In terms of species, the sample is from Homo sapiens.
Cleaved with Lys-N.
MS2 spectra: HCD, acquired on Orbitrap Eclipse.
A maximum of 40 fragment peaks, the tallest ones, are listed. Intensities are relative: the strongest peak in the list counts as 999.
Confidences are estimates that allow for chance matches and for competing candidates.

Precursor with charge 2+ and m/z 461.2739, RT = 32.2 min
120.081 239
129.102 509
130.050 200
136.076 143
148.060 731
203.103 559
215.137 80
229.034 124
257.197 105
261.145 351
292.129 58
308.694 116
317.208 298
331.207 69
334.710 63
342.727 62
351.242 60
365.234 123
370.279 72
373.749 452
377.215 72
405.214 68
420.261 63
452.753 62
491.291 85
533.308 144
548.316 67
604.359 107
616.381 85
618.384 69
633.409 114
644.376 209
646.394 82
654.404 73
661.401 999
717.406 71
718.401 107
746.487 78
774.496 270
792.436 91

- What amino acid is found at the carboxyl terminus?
  Glutamate [E].

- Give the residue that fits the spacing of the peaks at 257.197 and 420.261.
  The spacing of 163.064 matches tyrosine (Y), whose residue mass is 163.063.

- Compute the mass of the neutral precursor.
  920.533 Da, where the mass equals 2 times (m/z − 1.00728).

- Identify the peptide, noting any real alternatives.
  KKYAGLLE
Confidence: firm

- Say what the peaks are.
  m/z 130.050: y1-18
m/z 136.076: immonium Y
m/z 148.060: y1
m/z 257.197: b2
m/z 261.145: y2
m/z 292.129: int(YAG)
m/z 331.207: b6^2
m/z 405.214: int(YAGL)
m/z 420.261: b3
m/z 452.753: precursor-17^2
m/z 491.291: b4
m/z 548.316: b5
m/z 633.409: a6
m/z 644.376: b6-17
m/z 661.401: b6
m/z 746.487: a7
m/z 774.496: b7